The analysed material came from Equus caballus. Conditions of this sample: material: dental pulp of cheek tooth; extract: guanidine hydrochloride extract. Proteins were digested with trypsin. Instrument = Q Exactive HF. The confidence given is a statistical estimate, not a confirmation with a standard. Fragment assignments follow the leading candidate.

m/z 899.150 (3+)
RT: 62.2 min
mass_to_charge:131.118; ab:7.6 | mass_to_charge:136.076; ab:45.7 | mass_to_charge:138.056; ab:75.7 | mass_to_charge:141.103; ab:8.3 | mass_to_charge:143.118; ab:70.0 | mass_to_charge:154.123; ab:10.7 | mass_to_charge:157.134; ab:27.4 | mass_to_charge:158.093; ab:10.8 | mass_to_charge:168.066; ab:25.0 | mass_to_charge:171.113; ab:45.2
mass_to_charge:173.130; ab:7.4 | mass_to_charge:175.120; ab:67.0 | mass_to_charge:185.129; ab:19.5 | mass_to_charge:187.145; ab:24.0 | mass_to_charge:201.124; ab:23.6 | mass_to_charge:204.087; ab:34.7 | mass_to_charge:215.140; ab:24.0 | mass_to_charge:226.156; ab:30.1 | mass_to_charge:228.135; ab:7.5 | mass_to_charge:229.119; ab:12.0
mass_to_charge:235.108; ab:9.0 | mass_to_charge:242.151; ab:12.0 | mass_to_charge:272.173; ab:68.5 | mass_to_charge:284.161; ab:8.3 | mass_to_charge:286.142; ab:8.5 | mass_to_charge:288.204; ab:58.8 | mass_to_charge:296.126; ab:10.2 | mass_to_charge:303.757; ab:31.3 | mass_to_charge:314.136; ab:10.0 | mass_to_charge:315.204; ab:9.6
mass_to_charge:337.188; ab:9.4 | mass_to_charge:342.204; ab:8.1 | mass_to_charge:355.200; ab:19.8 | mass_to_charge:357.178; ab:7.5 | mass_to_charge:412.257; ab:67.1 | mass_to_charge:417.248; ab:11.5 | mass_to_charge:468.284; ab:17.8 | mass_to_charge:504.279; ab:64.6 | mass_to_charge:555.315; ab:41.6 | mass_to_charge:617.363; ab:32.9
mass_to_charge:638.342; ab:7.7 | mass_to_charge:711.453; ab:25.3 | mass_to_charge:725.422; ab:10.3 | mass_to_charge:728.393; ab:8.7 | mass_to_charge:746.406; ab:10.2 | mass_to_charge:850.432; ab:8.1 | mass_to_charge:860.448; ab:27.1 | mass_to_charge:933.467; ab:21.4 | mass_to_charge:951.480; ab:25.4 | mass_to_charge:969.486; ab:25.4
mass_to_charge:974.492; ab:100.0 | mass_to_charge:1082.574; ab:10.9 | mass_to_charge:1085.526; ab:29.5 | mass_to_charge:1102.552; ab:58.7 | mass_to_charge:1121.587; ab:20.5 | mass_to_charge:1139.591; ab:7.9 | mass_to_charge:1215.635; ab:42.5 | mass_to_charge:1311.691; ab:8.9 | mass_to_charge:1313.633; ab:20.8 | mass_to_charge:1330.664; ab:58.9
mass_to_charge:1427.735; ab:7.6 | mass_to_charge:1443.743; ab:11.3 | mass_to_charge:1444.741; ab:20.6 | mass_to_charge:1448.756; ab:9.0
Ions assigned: 143.12 = a2; 158.09 = y1-NH3; 171.11 = b2; 173.13 = internal IS-CO; 175.12 = y1; 187.15 = internal TL-CO; 201.12 = internal IS; 215.14 = internal TL; 226.16 = internal PK; 229.12 = internal LD; 242.15 = internal LQ; 288.20 = y2; 296.13 = internal PDT-H2O; 314.14 = internal PDT; 337.19 = internal PKE-H2O; 342.20 = internal LLD; 355.20 = internal PKE; 357.18 = internal DLQ; 417.25 = y3; 468.28 = internal PKEI; 504.28 = y4; 555.32 = internal PKEIS; 617.36 = y5; 725.42 = b7; 728.39 = y6-H2O; 746.41 = y6; 860.45 = y7; 974.49 = y8; 1085.53 = y9-NH3; 1102.55 = y9; 1121.59 = b11-H2O; 1139.59 = b11; 1215.64 = y10; 1313.63 = y11-NH3; 1330.66 = y11; 1443.74 = y12
Possible peptides:
1. AVPKEISPDTTLLDLQNNEISELR | 0.99
Modified residues: none | Matched intensity: 62% | Backbone bonds with an ion: 15 of 23 | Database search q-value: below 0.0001 | Taxon: Equus caballus | Precursor neutral mass: 2694.428 Da | Residues whose order the peaks leave open: A1-V2, P3-S7, P8-T11